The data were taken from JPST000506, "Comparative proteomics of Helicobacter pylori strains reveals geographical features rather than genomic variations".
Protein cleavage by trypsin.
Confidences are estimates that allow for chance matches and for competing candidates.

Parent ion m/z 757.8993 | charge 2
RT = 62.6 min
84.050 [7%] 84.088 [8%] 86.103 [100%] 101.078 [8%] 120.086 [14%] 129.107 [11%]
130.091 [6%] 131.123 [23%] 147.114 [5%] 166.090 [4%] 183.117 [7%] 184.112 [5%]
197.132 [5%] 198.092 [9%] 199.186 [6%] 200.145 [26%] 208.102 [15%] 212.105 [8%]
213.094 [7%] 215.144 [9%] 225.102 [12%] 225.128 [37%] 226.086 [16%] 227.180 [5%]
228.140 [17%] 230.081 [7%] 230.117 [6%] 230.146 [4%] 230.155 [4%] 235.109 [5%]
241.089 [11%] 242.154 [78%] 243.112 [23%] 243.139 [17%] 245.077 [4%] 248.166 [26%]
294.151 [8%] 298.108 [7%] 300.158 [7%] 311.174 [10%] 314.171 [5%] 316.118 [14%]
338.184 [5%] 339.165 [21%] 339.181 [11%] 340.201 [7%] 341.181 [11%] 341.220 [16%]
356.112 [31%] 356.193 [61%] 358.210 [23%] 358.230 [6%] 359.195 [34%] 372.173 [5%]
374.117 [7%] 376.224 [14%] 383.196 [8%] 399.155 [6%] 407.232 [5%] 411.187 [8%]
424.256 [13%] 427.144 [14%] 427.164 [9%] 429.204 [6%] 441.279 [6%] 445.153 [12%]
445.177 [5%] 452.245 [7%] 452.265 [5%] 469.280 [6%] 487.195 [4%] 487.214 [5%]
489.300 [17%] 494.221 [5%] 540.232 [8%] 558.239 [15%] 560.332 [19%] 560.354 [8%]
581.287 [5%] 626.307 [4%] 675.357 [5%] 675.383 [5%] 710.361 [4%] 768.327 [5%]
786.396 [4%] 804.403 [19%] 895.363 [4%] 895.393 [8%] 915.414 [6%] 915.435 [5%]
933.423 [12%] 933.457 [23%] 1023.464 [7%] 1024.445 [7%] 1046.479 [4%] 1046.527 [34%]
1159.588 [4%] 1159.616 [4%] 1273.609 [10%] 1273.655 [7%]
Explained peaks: y1 = 147.114, y2 = 248.166, y3 = 376.224, y4 = 489.300, y5 = 560.332, y6 = 675.357, y6^2+ = 338.184, y7 = 804.403, y8 = 933.457, y9 = 1046.527, y10 = 1159.616, y11 = 1273.655, b2 = 242.154, b3 = 356.193, b4 = 469.280, y1-NH3 = 130.091, y2-H2O = 230.146, y3-H2O = 358.210, y3-NH3 = 359.195, y7-H2O = 786.396, y8-H2O = 915.435, b2-NH3 = 225.128, b3-NH3 = 339.165, b4-NH3 = 452.245, a4 = 441.279, internal EDA-H2O = 298.108, internal DAL = 300.158, internal EDA = 316.118, internal NLL = 341.220, internal EED-H2O = 356.112, internal LEE = 372.173, internal EED = 374.117, internal EEDA = 445.153, internal LEED = 487.195
Rank 1: IQNLLEEDALQTK
Confidence: 99%
Calculated mass: 1513.7988 Da; Matched intensity: 46%; Bond coverage: 11 of 12; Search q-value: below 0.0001